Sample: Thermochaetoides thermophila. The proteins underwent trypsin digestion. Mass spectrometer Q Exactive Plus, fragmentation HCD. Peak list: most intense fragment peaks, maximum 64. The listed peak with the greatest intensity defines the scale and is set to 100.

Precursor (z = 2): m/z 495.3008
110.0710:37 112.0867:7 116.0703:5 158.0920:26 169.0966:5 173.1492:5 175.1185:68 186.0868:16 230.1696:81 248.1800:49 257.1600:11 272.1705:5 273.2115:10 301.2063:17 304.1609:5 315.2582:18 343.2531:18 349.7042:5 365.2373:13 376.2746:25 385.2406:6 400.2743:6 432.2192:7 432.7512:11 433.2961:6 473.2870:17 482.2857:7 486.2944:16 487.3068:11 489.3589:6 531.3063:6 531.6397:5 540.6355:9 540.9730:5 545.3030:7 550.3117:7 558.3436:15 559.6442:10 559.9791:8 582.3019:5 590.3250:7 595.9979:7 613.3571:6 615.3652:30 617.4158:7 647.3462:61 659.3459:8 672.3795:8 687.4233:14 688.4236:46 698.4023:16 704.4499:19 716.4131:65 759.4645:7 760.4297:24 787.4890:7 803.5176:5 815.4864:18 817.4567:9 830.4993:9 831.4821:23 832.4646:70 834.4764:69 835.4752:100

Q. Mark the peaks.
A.
230.1696 whole tag
175.1185 y1
716.4131 b6
647.3462 y7
615.3652 b5
158.0920 y1-17
343.2531 b1
815.4864 b7
315.2582 a1
486.2944 precursor-18(2+)
698.4023 b6-18
558.3436 b4
487.3068 b3
257.1600 y2-17
112.0867 imm. R-17
590.3250 y6
787.4890 a7
400.2743 b2

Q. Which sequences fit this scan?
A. (+229.16)-IGSAGTVR
Match confidence: 99%

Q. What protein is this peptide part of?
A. 40S ribosomal protein s5-like protein (CTHT_0015350, G0S1Z0, Chaetomium thermophilum), residues 136 to 143.

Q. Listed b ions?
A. b1, b2, b3, b4, b5, b6 and b7.